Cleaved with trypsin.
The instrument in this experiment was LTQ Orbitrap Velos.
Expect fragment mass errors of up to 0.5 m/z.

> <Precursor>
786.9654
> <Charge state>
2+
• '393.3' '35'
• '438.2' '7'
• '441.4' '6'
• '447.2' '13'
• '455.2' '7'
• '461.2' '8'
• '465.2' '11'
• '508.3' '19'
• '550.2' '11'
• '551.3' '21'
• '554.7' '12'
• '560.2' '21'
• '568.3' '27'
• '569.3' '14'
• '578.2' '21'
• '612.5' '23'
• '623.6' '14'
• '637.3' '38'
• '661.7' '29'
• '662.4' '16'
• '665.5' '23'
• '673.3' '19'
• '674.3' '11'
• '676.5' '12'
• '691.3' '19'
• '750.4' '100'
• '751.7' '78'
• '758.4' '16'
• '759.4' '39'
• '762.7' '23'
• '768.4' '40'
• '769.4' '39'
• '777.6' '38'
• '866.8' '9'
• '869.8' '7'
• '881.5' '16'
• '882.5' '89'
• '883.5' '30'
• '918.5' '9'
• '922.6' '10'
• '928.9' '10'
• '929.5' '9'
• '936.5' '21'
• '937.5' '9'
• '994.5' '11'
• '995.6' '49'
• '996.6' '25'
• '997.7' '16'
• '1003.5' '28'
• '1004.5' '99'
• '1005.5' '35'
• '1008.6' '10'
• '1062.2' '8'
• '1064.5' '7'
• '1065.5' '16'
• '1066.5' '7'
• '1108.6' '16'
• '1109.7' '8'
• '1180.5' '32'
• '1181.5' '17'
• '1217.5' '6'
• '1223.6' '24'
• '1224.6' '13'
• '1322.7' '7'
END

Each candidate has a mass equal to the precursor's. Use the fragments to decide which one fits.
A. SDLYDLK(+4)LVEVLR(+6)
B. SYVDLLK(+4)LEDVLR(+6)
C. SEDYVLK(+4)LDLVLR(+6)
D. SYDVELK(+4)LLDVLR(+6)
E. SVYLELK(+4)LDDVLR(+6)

Option: B; peptide: SYVDLLK(+4)LEDVLR(+6). Matches (b and y ions) = 3 for A, 19 for B, 3 for C, 10 for D and 7 for E.

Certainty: 99%
What each peak is:
mz,ion
393.3,y3
508.3,y4
637.3,y5
750.4,y6
882.5,y7
995.6,y8
1108.6,y9
1223.6,y10
612.5,y10++
1322.7,y11
465.2,b4
578.2,b5
691.3,b6
936.5,b8
1065.5,b9
1180.5,b10
447.2,b4-H2O
560.2,b5-H2O
673.3,b6-H2O
918.5,b8-H2O
550.2,a5
777.6,parent-H2O++
883.5,y7 isotope
937.5,b8 isotope
996.6,y8 isotope
1066.5,b9 isotope
1109.7,y9 isotope
1181.5,b10 isotope
1224.6,y10 isotope